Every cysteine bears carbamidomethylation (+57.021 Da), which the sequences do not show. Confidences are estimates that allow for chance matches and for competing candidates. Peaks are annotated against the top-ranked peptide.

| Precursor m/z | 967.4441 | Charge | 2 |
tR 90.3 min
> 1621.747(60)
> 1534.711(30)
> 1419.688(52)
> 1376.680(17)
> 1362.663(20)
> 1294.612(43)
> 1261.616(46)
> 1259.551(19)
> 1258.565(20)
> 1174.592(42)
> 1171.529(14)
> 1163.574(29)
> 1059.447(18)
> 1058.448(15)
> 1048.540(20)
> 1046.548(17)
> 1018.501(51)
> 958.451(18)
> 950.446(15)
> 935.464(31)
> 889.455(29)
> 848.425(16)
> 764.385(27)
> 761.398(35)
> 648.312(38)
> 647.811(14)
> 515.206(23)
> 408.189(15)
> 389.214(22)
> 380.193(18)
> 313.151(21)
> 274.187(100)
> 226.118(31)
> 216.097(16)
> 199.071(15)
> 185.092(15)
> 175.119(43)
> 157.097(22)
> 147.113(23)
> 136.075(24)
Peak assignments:
mz,ion
175.119,y1
274.187,y2
389.214,y3
648.312,y5
761.398,y6
889.455,y7
1018.501,y8
1174.592,y10
1261.616,y11
1362.663,y12
1419.688,y13
1534.711,y14
1621.747,y15
185.092,b2
313.151,b3
515.206,b5
157.097,a2
958.451,precursor-H2O(2+)
216.097,int QS
226.118,int PQ
Sequence: SPQSN[Deamidated]GTSGVEQICVDVR 99%
Chemical formula: C77H128N24O32S
Calculated monoisotopic mass: 1932.8847 Da
Error: -5.7 ppm
Explained intensity: 63%
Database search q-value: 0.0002
Organism: Mus musculus
Neutral mass: 1932.874 Da

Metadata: Species: Mus musculus. Conditions of this sample: genotype: wild type. Enzyme used for proteolysis: trypsin. The fragmentation method was HCD, and the measurements were made on Q Exactive Plus.